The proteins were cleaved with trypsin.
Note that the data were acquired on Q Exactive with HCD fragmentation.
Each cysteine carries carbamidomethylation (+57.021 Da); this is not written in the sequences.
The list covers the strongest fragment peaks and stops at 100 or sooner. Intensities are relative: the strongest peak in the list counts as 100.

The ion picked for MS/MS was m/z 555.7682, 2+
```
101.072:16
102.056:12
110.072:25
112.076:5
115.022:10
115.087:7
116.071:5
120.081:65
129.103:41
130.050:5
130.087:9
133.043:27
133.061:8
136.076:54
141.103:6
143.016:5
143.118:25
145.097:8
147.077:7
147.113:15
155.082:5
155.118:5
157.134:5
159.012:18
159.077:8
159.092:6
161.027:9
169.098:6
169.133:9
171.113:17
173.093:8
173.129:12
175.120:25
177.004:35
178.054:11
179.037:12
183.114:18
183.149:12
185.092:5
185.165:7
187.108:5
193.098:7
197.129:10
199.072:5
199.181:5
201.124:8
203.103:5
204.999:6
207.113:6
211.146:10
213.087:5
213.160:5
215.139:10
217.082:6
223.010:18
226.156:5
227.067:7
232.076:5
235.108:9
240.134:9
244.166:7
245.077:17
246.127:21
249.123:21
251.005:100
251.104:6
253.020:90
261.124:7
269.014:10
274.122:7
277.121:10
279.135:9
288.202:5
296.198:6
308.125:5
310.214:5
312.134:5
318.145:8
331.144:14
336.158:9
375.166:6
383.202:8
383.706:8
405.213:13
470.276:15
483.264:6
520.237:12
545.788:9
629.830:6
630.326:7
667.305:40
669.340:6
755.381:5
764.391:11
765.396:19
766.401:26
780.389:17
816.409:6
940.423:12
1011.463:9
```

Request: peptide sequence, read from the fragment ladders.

Charge 2+ and m/z 555.7682 put the neutral mass of the precursor at 1109.522 Da.

From the C-terminus, the y series, with water plus one proton (19.018) as its origin:
y1 175.120: +156.102 = R
y3 405.213: +230.093 = possibly E + T, or M + V (order not shown)
y4 520.237: +115.024 = D
y5 667.305: +147.068 = F
y6 780.389: +113.084 = L/I
y7 940.423: +160.034 = C(+57.02)
y8 1011.463: +71.040 = A
From the end of the y ladder to the whole peptide (MH+): 99.07 = V

Series: b; read from: N-terminus; start: a proton (1.007):
b2 171.113: +170.106 = possibly A + V, or G + L/I (order not shown)
b3 331.144: +160.031 = C(+57.02)

That gives VACLFD{230.093}R; these steps do not settle the rest. Each L may be isoleucine.

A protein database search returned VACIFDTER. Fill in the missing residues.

- TE: calculated 230.090, observed 230.093
Total: 1109.518 Da calculated, 1109.522 Da from the precursor.

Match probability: 99%
Peak labels: 120.081 imm F | 667.305 y5 | 133.043 imm C(cam) | 175.120 y1 | 143.118 a2 | 780.389 y6 | 171.113 b2 | 331.144 b3 | 405.213 y3 | 940.423 y7 | 520.237 y4 | 102.056 imm E | 1011.463 y8